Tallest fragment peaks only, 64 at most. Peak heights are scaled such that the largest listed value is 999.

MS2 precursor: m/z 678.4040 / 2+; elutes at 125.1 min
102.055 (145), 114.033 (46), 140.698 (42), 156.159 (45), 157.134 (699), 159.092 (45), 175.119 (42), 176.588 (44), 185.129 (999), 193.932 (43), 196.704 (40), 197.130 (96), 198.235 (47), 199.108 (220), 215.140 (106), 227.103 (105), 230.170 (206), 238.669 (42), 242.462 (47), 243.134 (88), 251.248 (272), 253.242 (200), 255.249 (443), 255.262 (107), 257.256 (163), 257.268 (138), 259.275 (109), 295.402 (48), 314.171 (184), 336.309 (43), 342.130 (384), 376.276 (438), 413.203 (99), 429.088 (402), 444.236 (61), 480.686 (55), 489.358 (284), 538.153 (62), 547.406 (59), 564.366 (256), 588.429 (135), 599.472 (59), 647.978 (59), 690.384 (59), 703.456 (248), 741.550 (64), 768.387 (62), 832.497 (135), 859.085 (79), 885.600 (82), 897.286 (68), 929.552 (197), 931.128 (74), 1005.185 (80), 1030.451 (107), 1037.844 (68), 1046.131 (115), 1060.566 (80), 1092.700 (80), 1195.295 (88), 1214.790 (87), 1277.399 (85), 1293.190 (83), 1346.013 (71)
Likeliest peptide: ALELPEDVIK[TMT6plex] [99%]
Precursor error: +1.8 ppm
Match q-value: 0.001
Protein match: Fatty acid-binding protein, liver-type (A0A3Q2GN34)
Taxon: Cyprinodon variegatus
Stretches of unproven order: A1-L2
Fragment ions:
185.129,b2
157.134,a2
376.276,y1
342.130,int PED
489.358,y2
703.456,y4
230.170,whole tag
929.552,y6
314.171,b3
102.055,imm(E)
588.429,y3
832.497,y5

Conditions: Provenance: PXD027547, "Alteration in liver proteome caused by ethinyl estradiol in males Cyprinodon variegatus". Biological source: Cyprinodon variegatus. Cleavage enzyme: trypsin. Instrument: LTQ Orbitrap Elite.